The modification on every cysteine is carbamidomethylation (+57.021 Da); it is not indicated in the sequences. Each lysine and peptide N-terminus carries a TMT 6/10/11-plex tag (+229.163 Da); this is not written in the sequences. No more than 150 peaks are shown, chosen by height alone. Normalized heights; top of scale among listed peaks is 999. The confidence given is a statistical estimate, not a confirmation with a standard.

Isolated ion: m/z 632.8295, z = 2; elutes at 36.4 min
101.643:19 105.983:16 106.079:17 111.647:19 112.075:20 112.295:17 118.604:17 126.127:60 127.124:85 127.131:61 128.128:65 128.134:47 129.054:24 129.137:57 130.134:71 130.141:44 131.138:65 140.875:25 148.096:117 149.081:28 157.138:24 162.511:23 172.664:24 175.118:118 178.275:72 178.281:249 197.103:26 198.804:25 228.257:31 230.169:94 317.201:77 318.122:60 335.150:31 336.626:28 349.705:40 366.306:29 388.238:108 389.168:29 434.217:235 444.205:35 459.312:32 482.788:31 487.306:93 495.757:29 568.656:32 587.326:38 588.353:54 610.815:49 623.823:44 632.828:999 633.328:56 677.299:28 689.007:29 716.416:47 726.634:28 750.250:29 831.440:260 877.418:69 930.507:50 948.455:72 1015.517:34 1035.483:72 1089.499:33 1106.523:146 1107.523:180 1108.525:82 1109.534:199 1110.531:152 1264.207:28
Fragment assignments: 175.12 = y1+, 335.15 = y2+, 434.22 = y3+, 677.30 = y5+, 877.42 = y7+, 948.46 = y8+, 317.20 = b1+, 388.24 = b2+, 487.31 = b3+, 588.35 = b4+, 716.42 = b5+, 831.44 = b6+, 930.51 = b7+, 318.12 = y2-NH3+, 459.31 = a3+, 623.82 = p-H2O++, 632.83 = p++, 444.21 = VTQD internal, 230.17 = whole tag, 126.13 = tag reporter, 127.12 = tag reporter, 127.13 = tag reporter, 128.13 = tag reporter, 128.13 = tag reporter, 129.14 = tag reporter, 130.13 = tag reporter, 130.14 = tag reporter, 131.14 = tag reporter, 633.33 = p++ isotope
Putative peptide: SAVTQDVCR (99%)
Mods: only the fixed ones; Calculated monoisotopic mass: 1263.6444 Da; Precursor mass error: +0.0 ppm; Explained intensity: 60%; Cleavages seen: 8 of 8; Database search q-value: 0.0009; Order not shown by the fragments: none

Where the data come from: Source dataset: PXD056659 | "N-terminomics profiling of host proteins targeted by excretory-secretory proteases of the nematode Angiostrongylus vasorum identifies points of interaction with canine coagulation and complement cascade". The study covers Canis lupus familiaris and Angiostrongylus vasorum. Sample conditions: material: plasma (citrate); health: healthy; tmt channels: Angiostrongylus vasorum ESP-treated and PBS control, 5 dogs each; extract: post-polymer N-terminal peptides (TAILS). Protease used: trypsin. The spectra come from Orbitrap Fusion Lumos, and fragmentation was by HCD.